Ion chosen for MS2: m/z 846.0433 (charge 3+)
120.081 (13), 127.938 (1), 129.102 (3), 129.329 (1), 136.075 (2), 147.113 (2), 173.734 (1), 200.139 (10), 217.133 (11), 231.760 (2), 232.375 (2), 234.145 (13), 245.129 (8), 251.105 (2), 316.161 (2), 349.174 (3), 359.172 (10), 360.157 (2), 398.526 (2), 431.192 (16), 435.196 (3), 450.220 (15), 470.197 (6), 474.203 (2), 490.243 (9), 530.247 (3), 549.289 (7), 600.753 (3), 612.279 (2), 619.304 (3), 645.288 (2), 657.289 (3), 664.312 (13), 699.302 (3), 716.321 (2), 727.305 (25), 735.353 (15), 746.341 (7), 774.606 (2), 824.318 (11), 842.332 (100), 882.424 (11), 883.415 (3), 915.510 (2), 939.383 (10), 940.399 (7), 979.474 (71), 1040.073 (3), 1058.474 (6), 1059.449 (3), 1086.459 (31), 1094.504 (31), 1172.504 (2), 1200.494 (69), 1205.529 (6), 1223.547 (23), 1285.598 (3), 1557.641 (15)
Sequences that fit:
1) DYRYEDPFNIEDPFADVTDSK | 0.99
Formula: C113H158N26O41
Precursor error: +0.1 ppm
Intensity explained: 89%
Backbone bonds with an ion: 17 of 20
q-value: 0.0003
Taxon: Trichoplusia ni
Order not fixed by the main ion series: D1-R3, Y4-E5
Peak labels:
imm. F 120.08
y1-18 129.10
imm. Y 136.08
y1 147.11
int. PF-28 217.13
y2 234.15
int. PF 245.13
a2 251.11
y3 349.17
y7-18^2 359.17
int. DPF 360.16
int. DPFA 431.19
b3 435.20
y4 450.22
b7^2 470.20
y9^2 490.24
y5 549.29
b9^2 600.75
y11^2 612.28
b10^2 657.29
y6 664.31
int. PFNIED 716.32
b5 727.31
y7 735.35
b6-18 824.32
b6 842.33
y8 882.42
b7 939.38
y9 979.47
b8 1086.46
y10 1094.50
a9 1172.50
b9 1200.49
y11-18 1205.53
y11 1223.55
b12 1557.64

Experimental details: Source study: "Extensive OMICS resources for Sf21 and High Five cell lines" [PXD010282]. The study's record names Spodoptera frugiperda and Trichoplusia ni. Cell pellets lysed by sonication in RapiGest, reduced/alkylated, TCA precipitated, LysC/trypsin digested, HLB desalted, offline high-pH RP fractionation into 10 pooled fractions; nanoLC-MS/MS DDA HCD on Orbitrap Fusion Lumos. Recorded for this sample: strain: High Five; material: cells; extract: tryptic peptides, high pH reversed-phase prefractionated; method: MaxQuant Andromeda peak list, HCD FTMS. Enzymatic digestion was performed using trypsin. The software merged each recognised isotope cluster into one peak at charge 1.